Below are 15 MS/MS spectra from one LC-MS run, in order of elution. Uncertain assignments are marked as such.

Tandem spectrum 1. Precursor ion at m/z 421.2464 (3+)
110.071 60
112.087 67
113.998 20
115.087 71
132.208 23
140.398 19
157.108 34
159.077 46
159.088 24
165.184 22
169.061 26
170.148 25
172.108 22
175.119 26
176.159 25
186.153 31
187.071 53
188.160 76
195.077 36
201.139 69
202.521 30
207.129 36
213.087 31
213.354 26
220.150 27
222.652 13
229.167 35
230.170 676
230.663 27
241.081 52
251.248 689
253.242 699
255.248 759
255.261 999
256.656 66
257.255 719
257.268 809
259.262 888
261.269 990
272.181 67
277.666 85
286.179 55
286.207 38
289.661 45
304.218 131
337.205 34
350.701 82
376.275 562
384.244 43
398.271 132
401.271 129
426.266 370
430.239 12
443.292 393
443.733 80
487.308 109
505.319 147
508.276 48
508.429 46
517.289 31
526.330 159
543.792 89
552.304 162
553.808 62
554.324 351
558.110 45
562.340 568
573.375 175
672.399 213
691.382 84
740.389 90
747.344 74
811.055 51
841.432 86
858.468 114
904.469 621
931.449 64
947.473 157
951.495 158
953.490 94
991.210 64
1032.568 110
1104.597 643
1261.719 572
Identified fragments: 112.087 = imm R-NH3 | 230.170 = cleaved tag | 277.666 = b3-NH3(2+) | 286.179 = b3(2+) | 350.701 = b4(2+) | 376.275 = y1 | 426.266 = b2-NH3 | 443.292 = b2 | 443.733 = b6(2+) | 487.308 = y2-H2O | 505.319 = y2 | 554.324 = b3-NH3 | 562.340 = y3 | 691.382 = y4 | 740.389 = b5-NH3 | 1261.719 = p
Candidates, best first:
1) [TMT6plex]-GRQEGEK[TMT6plex] [80%]

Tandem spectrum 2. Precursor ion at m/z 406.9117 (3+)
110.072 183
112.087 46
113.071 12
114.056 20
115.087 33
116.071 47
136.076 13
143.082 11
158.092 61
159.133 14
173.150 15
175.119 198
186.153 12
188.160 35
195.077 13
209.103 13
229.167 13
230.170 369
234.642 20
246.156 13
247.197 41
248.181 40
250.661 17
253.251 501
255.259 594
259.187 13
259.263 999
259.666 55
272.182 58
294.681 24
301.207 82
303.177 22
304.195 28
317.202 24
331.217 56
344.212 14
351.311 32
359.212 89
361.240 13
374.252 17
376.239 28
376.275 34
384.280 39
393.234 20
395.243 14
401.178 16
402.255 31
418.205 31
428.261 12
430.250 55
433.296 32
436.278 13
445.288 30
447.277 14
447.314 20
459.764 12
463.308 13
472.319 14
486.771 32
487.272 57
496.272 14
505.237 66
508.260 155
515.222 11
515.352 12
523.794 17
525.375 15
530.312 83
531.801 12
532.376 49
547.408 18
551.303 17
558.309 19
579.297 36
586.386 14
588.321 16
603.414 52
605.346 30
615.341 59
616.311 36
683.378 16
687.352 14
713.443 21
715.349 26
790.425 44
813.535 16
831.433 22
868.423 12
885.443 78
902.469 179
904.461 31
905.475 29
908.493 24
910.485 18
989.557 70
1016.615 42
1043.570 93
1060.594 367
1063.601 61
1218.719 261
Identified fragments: 112.087 = imm R-NH3 | 158.092 = y1-NH3 | 175.119 = y1 | 230.170 = cleaved tag | 301.207 = b1 | 395.243 = y5(2+) | 402.255 = a2 | 430.250 = b2 | 459.764 = y6(2+) | 515.352 = y2-NH3 | 532.376 = y2 | 586.386 = y3-NH3 | 588.321 = a4 | 603.414 = y3 | 616.311 = b4 | 687.352 = b5 | 1218.719 = p
Candidates, best first:
1) [TMT6plex]-AEEGAK[TMT6plex]R [65%]

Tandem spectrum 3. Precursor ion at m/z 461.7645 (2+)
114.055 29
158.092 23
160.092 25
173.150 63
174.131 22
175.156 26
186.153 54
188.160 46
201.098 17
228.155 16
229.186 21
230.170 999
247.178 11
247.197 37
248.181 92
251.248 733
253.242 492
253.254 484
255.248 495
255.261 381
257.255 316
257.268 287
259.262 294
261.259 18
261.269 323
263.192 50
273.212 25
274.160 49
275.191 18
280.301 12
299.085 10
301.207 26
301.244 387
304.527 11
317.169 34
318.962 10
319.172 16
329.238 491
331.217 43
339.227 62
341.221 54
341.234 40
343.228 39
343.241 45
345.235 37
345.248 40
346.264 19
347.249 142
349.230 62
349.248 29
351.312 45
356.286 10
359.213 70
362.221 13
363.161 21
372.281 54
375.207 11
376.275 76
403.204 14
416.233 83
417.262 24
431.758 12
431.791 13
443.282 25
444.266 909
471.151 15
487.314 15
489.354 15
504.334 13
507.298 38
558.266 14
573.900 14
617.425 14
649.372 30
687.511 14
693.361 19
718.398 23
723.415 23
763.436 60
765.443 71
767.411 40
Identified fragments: nothing assigned
Candidates, best first: no confident match

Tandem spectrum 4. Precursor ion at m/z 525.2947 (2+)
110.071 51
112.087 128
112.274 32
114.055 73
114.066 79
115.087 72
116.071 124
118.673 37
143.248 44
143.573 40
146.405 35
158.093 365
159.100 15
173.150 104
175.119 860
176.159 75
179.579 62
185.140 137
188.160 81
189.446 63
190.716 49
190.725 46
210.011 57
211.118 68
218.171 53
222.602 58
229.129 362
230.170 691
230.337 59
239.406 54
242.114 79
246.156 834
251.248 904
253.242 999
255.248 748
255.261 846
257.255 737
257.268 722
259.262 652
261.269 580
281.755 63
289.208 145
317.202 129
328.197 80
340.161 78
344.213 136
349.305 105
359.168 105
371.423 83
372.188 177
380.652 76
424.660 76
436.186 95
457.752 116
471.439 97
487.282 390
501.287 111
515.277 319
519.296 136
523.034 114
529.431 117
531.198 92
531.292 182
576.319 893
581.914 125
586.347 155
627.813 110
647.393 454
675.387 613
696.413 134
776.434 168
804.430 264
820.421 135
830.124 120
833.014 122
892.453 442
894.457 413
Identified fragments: 112.087 = imm R-NH3 | 158.093 = y1-NH3 | 175.119 = y1 | 229.129 = y2-NH3 | 230.170 = cleaved tag | 246.156 = y2 | 289.208 = a1 | 317.202 = b1 | 501.287 = b3-H2O | 519.296 = b3 | 531.292 = y5 | 576.319 = b4 | 647.393 = a5 | 675.387 = b5 | 776.434 = a6 | 804.430 = b6
Candidates, best first:
1) [TMT6plex]-STTGVEAR [85%]
Monoisotopic mass: 1048.5716 Da
Protein: Uncharacterized protein (KIW84_024358, A0A9D4YLB5)

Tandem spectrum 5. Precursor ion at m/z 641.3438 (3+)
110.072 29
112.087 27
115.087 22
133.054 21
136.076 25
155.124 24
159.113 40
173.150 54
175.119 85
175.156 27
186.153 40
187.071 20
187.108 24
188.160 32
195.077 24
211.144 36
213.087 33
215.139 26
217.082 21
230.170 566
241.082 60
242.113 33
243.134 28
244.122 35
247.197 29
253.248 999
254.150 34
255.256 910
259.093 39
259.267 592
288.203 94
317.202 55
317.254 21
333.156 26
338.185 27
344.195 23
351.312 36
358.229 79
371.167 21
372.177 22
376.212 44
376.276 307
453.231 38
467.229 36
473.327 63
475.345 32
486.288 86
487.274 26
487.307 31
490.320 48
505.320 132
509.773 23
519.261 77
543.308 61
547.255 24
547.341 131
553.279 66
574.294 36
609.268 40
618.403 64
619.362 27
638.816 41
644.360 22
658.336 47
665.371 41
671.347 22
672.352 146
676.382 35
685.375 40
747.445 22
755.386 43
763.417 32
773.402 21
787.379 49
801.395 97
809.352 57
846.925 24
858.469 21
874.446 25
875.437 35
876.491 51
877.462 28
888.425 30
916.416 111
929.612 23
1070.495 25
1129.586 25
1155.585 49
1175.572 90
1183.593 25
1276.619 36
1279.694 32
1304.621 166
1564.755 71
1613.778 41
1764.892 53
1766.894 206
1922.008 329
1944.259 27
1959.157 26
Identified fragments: 112.087 = imm R-NH3 | 230.170 = cleaved tag | 317.202 = b1 | 338.185 = b4(2+) | 376.276 = y1 | 467.229 = b6(2+) | 486.288 = y6-H2O(2+) | 487.307 = y2-H2O | 505.320 = y2 | 519.261 = b3 | 618.403 = y3 | 658.336 = b4-NH3 | 747.445 = y4 | 787.379 = b5-NH3 | 858.469 = y5-H2O | 876.491 = y5 | 916.416 = b6-NH3 | 1175.572 = b8 | 1276.619 = a9 | 1304.621 = b9 | 1922.008 = p
Candidates, best first:
1) [TMT6plex]-SSDREEIEEIEK[TMT6plex] [99%]
Monoisotopic mass: 1921.0046 Da

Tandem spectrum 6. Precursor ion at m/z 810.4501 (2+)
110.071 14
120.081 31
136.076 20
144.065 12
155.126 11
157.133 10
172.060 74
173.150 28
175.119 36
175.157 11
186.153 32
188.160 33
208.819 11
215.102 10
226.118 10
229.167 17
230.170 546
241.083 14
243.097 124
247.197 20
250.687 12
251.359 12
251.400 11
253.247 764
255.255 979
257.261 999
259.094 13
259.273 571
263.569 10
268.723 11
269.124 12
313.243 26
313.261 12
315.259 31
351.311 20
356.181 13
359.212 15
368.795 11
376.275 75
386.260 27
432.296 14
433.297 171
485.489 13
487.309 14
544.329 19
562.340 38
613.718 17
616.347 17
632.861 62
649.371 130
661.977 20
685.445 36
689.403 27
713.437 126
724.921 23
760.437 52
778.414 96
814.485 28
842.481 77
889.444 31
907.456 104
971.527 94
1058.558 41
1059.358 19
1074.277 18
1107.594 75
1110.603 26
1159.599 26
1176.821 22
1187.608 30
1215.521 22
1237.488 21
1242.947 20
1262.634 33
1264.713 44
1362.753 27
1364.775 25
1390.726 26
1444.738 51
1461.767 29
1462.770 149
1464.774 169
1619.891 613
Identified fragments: 230.170 = cleaved tag | 315.259 = a1 | 376.275 = y1 | 433.297 = y2 | 544.329 = y3-H2O | 562.340 = y3 | 649.371 = y4 | 685.445 = a5 | 713.437 = b5 | 778.414 = y5 | 814.485 = a6 | 842.481 = b6 | 889.444 = y6-H2O | 907.456 = y6 | 971.527 = b7 | 1058.558 = b8 | 1159.599 = a9 | 1187.608 = b9 | 1619.891 = p
Candidates, best first:
1) [TMT6plex]-LTPATEESEGK[TMT6plex] [55%]

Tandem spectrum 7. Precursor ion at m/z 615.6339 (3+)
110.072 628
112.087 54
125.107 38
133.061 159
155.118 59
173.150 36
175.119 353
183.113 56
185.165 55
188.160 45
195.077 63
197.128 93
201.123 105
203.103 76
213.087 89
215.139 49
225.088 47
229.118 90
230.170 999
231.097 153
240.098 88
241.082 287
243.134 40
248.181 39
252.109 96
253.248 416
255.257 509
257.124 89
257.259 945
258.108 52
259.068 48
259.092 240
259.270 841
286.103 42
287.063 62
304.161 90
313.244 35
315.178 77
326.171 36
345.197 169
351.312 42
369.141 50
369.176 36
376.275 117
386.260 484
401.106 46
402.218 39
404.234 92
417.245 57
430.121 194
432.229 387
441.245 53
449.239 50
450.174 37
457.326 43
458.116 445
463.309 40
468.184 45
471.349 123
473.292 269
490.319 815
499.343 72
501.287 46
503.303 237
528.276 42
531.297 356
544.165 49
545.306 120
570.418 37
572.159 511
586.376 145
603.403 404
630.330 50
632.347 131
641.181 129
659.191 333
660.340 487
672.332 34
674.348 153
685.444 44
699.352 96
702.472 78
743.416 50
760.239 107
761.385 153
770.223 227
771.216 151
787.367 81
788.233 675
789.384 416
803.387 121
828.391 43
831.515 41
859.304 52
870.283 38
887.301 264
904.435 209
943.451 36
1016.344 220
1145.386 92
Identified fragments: nothing assigned
Candidates, best first: unknown

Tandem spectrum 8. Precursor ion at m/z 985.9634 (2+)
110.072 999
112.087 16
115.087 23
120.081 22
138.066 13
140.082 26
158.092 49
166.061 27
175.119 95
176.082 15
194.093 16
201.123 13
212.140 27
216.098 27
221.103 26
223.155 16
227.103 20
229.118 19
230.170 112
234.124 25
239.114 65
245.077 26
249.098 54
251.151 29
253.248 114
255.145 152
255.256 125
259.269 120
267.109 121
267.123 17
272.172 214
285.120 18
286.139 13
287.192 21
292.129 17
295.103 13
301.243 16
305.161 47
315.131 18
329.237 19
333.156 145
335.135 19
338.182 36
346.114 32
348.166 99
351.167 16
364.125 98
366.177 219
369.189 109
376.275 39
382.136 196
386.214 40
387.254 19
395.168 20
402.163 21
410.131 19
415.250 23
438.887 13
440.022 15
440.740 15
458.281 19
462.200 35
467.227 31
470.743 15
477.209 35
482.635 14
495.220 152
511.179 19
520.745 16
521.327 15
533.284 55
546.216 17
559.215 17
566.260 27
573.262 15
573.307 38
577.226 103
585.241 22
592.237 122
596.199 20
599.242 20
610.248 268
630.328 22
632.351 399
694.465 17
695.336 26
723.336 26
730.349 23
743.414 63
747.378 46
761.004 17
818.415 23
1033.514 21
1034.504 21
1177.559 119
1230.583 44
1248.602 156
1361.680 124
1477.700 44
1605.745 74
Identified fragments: nothing assigned
Candidates, best first: no peptide assigned

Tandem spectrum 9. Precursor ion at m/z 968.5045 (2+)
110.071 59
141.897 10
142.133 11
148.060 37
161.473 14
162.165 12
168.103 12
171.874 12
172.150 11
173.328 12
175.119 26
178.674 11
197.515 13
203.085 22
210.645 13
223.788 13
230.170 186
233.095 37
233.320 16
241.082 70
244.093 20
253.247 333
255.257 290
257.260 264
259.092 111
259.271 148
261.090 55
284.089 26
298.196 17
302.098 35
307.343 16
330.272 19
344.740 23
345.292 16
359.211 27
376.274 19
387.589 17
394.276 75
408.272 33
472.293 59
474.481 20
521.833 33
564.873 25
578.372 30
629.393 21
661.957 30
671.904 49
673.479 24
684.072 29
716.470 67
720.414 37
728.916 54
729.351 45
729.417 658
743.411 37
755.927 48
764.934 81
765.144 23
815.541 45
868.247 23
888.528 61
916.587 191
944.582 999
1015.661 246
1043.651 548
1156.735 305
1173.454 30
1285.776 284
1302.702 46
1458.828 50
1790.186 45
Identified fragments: 148.060 = y1 | 203.085 = internal-AM | 230.170 = cleaved tag | 233.095 = internal-ME-CO | 244.093 = internal-GDA | 259.092 = y2-H2O | 261.090 = internal-ME | 284.089 = internal-EGD-H2O | 302.098 = internal-EGD | 359.211 = b1 | 671.904 = b8(2+) | 716.470 = b2 | 720.414 = b9-H2O(2+) | 729.417 = b9(2+) | 755.927 = b10-H2O(2+) | 764.934 = b10(2+) | 815.541 = b3 | 916.587 = a4 | 944.582 = b4 | 1015.661 = a5 | 1043.651 = b5 | 1156.735 = b6 | 1285.776 = b7
Candidates, best first:
1) [TMT6plex]-EK[TMT6plex]VEVIEGDAMEE [99%]
Monoisotopic mass: 1934.9913 Da
Protein: Proteasome subunit beta (KIW84_035184, A0A9D5B5E5)

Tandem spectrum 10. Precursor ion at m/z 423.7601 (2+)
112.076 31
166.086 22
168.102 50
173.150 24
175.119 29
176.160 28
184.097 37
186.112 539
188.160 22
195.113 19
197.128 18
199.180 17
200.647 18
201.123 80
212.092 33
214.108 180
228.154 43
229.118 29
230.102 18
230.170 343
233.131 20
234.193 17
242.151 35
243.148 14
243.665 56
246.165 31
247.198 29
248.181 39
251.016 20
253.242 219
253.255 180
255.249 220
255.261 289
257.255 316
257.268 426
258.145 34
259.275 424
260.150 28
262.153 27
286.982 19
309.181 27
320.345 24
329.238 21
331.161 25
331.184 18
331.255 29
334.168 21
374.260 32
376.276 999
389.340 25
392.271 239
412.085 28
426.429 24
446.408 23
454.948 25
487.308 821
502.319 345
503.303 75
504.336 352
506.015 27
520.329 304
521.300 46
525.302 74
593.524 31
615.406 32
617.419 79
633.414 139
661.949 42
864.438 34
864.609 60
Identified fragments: nothing assigned
Candidates, best first: unknown

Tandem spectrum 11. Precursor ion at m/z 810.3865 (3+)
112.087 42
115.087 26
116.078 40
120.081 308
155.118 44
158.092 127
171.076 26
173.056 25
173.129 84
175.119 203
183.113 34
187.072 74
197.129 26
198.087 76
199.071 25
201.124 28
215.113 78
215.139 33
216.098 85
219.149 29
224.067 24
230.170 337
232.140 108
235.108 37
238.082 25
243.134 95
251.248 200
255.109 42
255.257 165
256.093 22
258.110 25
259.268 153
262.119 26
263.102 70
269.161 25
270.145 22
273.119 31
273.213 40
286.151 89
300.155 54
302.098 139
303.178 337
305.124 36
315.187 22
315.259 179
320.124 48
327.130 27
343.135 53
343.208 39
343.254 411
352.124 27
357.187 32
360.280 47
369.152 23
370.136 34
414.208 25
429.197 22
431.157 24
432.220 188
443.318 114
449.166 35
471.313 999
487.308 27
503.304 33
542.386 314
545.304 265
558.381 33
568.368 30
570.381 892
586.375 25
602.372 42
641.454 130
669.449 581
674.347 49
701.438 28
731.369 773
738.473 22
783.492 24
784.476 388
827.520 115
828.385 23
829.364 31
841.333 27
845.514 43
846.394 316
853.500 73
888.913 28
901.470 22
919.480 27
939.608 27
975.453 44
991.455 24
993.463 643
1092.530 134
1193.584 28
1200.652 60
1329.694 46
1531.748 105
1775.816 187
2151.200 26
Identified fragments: nothing assigned
Candidates, best first: unidentified

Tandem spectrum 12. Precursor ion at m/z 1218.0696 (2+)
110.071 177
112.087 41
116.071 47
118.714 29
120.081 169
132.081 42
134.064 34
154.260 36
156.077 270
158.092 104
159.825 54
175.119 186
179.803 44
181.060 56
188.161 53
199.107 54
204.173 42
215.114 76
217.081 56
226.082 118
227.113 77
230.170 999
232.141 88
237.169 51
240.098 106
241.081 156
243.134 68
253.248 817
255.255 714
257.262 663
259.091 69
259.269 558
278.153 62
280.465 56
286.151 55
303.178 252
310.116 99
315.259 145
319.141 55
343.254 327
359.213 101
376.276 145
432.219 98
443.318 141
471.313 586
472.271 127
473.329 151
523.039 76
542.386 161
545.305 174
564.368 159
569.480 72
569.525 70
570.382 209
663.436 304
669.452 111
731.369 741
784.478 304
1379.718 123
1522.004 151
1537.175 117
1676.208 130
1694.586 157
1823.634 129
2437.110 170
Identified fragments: nothing assigned
Candidates, best first: unknown

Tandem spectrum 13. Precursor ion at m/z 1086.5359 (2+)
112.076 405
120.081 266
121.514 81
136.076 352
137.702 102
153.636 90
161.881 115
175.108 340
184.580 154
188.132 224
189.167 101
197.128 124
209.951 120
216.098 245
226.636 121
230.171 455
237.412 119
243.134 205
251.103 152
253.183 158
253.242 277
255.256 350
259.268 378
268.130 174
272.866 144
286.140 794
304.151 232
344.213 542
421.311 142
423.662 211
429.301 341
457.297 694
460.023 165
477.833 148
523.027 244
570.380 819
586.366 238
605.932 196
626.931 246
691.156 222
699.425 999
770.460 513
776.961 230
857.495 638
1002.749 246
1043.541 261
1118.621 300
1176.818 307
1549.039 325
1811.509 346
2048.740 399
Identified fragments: nothing assigned
Candidates, best first: none found

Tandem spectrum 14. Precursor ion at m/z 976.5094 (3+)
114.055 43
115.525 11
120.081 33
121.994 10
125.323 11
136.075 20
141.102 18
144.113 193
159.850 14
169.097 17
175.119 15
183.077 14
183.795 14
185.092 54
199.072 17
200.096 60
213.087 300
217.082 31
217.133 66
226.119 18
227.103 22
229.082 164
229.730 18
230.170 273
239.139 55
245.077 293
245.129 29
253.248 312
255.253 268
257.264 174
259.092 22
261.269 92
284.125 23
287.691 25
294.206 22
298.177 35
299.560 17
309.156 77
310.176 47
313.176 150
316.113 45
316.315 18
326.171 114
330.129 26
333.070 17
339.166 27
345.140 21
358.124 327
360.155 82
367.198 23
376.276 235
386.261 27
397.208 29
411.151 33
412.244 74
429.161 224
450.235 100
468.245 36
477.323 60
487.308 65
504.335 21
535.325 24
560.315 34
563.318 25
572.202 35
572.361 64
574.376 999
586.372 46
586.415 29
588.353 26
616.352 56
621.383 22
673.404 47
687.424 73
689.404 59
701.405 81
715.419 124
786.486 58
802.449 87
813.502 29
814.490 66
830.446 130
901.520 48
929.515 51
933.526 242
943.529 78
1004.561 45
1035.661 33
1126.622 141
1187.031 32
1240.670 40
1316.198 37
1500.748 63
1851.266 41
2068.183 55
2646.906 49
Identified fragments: 114.055 = b1 | 120.081 = imm F | 229.082 = b2 | 230.170 = cleaved tag | 287.691 = y3(2+) | 316.113 = internal-DEA | 326.171 = internal-EVP | 330.129 = a3 | 358.124 = b3 | 360.155 = internal-PFD | 376.276 = y1 | 397.208 = internal-PDIA | 411.151 = b4-H2O | 429.161 = b4 | 477.323 = y2 | 572.361 = internal-DVK[TMT6plex] | 574.376 = y3 | 616.352 = internal-K[TMT6plex]EE | 689.404 = y4 | 701.405 = internal-DVK[TMT6plex]E | 715.419 = internal-VK[TMT6plex]EE | 933.526 = y6 | 1004.561 = y7
Candidates, best first:
1) [Acetyl]-ADEAQIDVK[TMT6plex]EEVPDIAPFDPTK[TMT6plex] [90%]
Monoisotopic mass: 2926.5217 Da
Protein: Eukaryotic translation initiation factor 2 subunit beta (KIW84_054220, A0A9D4WTU4)

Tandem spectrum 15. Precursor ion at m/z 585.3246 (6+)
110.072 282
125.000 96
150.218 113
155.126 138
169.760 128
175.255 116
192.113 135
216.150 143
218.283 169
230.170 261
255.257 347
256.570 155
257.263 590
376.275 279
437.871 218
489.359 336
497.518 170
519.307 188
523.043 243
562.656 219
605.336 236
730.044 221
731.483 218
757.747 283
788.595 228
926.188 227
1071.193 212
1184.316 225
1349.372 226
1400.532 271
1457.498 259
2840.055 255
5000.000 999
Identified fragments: nothing assigned
Candidates, best first: no peptide assigned

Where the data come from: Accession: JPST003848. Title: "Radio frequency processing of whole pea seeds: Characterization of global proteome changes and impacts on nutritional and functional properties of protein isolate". Sampled organism(s): Lathyrus oleraceus subsp. oleraceus. Protease: trypsin. The mass spectrometer was Q Exactive.